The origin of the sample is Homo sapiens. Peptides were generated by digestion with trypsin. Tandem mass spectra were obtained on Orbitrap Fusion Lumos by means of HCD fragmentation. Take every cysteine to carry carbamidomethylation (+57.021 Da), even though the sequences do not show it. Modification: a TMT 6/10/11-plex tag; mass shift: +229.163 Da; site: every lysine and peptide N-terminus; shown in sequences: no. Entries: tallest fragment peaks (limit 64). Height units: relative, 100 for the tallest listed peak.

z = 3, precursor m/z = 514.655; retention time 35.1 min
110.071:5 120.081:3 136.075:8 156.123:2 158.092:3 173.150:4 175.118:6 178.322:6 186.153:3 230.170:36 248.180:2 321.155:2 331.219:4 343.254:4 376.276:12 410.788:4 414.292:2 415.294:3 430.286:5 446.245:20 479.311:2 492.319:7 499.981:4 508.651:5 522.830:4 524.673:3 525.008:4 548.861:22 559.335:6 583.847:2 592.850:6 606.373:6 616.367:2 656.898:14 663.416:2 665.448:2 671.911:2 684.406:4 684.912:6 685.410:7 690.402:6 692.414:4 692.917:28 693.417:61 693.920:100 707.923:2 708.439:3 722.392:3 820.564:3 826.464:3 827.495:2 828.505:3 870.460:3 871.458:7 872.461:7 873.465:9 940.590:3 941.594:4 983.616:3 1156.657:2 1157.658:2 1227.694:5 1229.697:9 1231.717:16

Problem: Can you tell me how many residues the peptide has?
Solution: Peptide length = 7 residues.

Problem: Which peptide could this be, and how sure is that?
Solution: TDIYSKK
Match probability: 99%

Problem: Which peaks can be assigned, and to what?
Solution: 136.08 immonium Y, 230.17 whole tag, 331.22 b1, 376.28 y1, 410.79 y3 2+, 446.25 b2, 492.32 y4 2+, 508.65 parent-H2O 3+, 548.86 y5 2+, 559.34 b3, 583.85 b6 2+, 606.37 y6 2+, 722.39 b4, 820.56 y3, 983.62 y4

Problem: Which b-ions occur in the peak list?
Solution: b1, b2, b3, b4 and b6.